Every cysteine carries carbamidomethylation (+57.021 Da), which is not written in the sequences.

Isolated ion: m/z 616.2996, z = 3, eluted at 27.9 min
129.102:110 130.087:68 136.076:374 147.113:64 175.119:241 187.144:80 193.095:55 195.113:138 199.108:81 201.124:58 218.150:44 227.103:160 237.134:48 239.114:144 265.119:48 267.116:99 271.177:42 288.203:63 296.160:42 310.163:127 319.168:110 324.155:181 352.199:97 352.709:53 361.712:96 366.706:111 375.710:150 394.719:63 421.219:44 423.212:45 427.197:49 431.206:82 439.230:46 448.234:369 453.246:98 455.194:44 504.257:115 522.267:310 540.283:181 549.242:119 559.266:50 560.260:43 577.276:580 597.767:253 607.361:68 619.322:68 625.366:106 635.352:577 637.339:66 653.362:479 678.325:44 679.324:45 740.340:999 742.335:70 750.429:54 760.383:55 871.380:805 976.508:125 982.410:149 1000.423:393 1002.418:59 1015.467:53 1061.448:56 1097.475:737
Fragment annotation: y5 = 740.340; y6 = 871.380; y8 = 1097.475; y4 = 577.276; b6-18 = 635.352; b6 = 653.362; y7 = 1000.423; imm. Y = 136.076; y3 = 448.234; b5-18 = 522.267; y9^2 = 597.767; y1 = 175.119; internal PPE = 324.155; b5 = 540.283; internal PE = 227.103; b7^2 = 375.710; y7-18 = 982.410; internal TH = 239.114; internal PP = 195.113; b9 = 976.508; y8^2 = 549.242; b7-18^2 = 366.706; a6 = 625.366; b4 = 453.246; b3 = 352.199; y3-17 = 431.206; internal PE-28 = 199.108; a2 = 187.144; y2 = 288.203; internal SL = 201.124; y4-18 = 559.266; internal HTSL = 439.230; internal PPEM = 455.194; y2-17 = 271.177
Sequence: LTHTSLPPEMYECLR
Reliability: 99%
Other contenders: none close
Modified residues: only the fixed ones | Molecular formula: C80H127N21O25S2 | Precursor error: +0.9 ppm | Intensity explained: 81% | Backbone bonds with an ion: 12 of 14 | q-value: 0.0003 | Protein match: Lumican (LUM, A0A452R5H4) | Order not shown by the fragments: L1-H3

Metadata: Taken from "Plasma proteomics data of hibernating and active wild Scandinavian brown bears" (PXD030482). The biological material was derived from Ursus arctos arctos. Sample conditions: material: blood plasma (EDTA); extract: 50K MWCO filter permeate. Digestion of the proteins employed trypsin. Instrument used: Q Exactive HF. Fragmentation used: HCD.